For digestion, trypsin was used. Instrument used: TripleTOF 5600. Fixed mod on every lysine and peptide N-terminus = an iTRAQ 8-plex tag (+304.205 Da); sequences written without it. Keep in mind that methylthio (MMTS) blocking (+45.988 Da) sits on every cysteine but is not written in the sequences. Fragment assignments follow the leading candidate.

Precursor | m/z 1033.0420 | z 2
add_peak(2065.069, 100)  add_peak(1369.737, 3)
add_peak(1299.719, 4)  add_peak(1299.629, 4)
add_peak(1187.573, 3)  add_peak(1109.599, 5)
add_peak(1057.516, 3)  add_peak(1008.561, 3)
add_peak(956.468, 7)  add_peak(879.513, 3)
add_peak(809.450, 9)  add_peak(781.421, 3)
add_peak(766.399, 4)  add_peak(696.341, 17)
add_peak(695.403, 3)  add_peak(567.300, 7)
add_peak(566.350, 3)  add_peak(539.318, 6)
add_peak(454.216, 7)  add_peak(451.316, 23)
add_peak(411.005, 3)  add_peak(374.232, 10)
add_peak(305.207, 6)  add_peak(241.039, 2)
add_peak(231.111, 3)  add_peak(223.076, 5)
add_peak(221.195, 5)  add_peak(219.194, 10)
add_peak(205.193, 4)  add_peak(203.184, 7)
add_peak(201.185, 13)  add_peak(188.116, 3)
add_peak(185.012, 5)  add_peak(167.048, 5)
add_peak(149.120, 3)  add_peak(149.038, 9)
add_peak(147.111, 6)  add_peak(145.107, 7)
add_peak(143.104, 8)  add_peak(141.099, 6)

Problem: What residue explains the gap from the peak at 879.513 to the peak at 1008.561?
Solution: Gap 129.048: glutamate (E), residue mass 129.043.

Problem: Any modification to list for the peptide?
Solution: No modification to report.

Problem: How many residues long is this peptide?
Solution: The peptide has 12 residues.

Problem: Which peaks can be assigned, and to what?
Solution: 451.32 [y1 +K], 566.35 [y2 +D], 695.40 [y3 +E], 879.51 [y5 +LA], 1008.56 [y6 +E], 1109.60 [y7 +T], 1369.74 [y9 +LF], 454.22 [b1 +C], 567.30 [b2 +L], 696.34 [b3 +E], 1057.52 [b6 +LFT]

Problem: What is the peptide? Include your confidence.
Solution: CLELFTELAEDK [99%]

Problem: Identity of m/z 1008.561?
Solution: Peak m/z 1008.561 -> y6: the last 6 residues (ELAEDK), charge 1+.

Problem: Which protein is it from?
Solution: Heat shock protein HSP 90-alpha (HSP90AA1, P07900), residues 420 to 431.

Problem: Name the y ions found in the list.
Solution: y1, y2, y3, y5, y6, y7 and y9.

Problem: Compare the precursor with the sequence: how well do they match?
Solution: From the calculated m/z, 1033.0439, an error of -1.9 ppm follows.